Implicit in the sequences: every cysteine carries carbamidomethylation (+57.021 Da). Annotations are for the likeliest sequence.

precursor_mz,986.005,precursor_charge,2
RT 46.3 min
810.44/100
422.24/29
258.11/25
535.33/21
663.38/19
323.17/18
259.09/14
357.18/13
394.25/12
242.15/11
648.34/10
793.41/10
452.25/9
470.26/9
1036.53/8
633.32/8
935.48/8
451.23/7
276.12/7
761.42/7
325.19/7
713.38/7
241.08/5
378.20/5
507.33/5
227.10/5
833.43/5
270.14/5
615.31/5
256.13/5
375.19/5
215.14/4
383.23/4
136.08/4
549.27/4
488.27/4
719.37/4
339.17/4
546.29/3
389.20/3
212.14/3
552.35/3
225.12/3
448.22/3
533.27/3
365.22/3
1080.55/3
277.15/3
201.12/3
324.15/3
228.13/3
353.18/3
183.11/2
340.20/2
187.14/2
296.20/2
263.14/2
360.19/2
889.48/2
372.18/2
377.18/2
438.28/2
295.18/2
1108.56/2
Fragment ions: 276.12 y2 +QE | 389.20 y3 +L | 713.38 y6 +PQV | 810.44 y7 +P | 1036.53 y9 +PE | 375.19 b4 | 488.27 b5 +L | 935.48 b9 | 258.11 y2-H2O | 259.09 y2-NH3 | 372.18 y3-NH3 | 793.41 y7-NH3 | 256.13 b3-H2O | 357.18 b4-H2O | 470.26 b5-H2O | 633.32 b6-H2O | 183.11 internal VT-H2O | 187.14 internal TL-CO | 201.12 internal VT | 215.14 internal TL | 227.10 internal PE | 228.13 internal QV | 242.15 internal LQ | 263.14 internal YV | 277.15 internal LY | 323.17 internal PPQ | 324.15 internal PEP | 325.19 internal PQV | 360.19 internal TLY-H2O | 377.18 internal YVN | 378.20 internal TLY | 422.24 internal PPQV | 448.22 internal YVNA | 535.33 internal PPQVL | 549.27 internal PEPPQ | 648.34 internal PEPPQV | 663.38 internal PPQVLQ | 136.08 immonium Y
Peptide call: SSVTLYVNAPEPPQVLQE, 0.90
PTMs: none; Elemental formula: C88H139N21O30; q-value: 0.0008; Source protein: Titin (Ttn, A2ASS6); Position in protein: 3233-3250; Taxon: Mus musculus; Measured neutral mass: 1969.995 Da; Peptide ends: one end was not made by the enzyme; Order not shown by the fragments: S1-T4, Y6-A9, P10-E11, P13-V15, Q17-E18

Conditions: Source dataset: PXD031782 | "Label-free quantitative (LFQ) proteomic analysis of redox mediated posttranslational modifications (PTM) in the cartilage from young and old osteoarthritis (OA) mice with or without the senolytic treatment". Organism of origin: Mus musculus. Conditions of this sample: strain: C57BL/6; material: knee joint cartilage; health: osteoarthritis (anterior cruciate ligament transection). Digestion was done with trypsin. Acquisition was done on Q Exactive HF.